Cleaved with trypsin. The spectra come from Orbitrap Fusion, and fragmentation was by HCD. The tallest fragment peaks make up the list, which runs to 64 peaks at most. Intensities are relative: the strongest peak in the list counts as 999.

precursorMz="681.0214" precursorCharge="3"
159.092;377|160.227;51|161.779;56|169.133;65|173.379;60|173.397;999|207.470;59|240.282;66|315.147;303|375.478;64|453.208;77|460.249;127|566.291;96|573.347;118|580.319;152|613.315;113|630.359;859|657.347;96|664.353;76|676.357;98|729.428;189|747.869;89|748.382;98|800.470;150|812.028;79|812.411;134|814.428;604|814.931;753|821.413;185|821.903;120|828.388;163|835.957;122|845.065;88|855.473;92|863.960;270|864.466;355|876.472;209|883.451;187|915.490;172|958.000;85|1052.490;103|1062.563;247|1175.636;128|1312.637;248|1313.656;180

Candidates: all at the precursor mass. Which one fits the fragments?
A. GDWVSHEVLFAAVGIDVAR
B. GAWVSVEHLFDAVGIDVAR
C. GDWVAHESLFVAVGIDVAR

Best fit: B
Matched b and y ions stand at 5 for A, 11 for B and 5 for C.

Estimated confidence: 99%
Identified fragments: [(159.092, "immonium W"), (315.147, "b3"), (453.208, "internal-SVEH"), (460.249, "y4"), (630.359, "y6"), (729.428, "y7"), (800.470, "y8"), (814.428, "y15(2+)"), (814.931, "y15(2+)+i"), (863.960, "y16(2+)"), (864.466, "y16(2+)+i"), (915.490, "y9"), (1062.563, "y10"), (1175.636, "y11"), (1312.637, "b12")]